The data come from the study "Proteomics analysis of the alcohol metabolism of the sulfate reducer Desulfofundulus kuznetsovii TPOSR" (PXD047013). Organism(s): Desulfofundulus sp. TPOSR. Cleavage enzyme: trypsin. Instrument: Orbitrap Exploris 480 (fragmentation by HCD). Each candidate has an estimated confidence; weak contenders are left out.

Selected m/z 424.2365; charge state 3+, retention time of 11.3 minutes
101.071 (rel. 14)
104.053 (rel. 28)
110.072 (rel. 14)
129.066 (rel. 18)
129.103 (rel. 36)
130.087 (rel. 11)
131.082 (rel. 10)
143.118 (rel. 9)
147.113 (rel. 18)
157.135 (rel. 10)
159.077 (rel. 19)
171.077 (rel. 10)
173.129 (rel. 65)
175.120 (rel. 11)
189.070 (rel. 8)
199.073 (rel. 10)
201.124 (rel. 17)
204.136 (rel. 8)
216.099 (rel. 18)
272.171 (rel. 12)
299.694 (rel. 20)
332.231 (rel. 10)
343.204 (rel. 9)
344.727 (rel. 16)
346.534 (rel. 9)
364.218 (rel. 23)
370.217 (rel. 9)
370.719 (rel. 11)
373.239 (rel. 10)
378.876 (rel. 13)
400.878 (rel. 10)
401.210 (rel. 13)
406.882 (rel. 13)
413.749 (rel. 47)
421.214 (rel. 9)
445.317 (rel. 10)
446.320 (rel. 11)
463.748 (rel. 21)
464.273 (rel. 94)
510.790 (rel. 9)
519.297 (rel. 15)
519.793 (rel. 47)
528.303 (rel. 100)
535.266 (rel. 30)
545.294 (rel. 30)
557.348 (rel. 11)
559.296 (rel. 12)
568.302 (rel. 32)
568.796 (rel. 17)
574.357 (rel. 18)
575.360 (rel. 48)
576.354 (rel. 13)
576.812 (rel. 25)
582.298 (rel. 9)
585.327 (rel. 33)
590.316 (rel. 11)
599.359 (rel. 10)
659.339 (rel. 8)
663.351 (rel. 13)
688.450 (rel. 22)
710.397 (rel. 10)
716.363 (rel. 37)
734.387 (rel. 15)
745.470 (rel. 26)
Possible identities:
- TNQTVEAVRPR - 99%
Modified residues: none | Formula: C52H91N19O18 | Precursor mass error: +6.9 ppm | Matched intensity: 37% | Cleavages seen: 8 of 10 | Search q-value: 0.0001 | Order taken from the database: A7-R9
Identified fragments:
101.07  imm Q
175.12  y1
199.07  b2-NH3
216.10  b2
272.17  y2
299.69  y5++
364.22  y6++
413.75  y7++
464.27  y8++
519.30  y9-H2O++
519.79  y9-NH3++
528.30  y9++
576.81  y10-NH3++
585.33  y10++
710.40  y6-NH3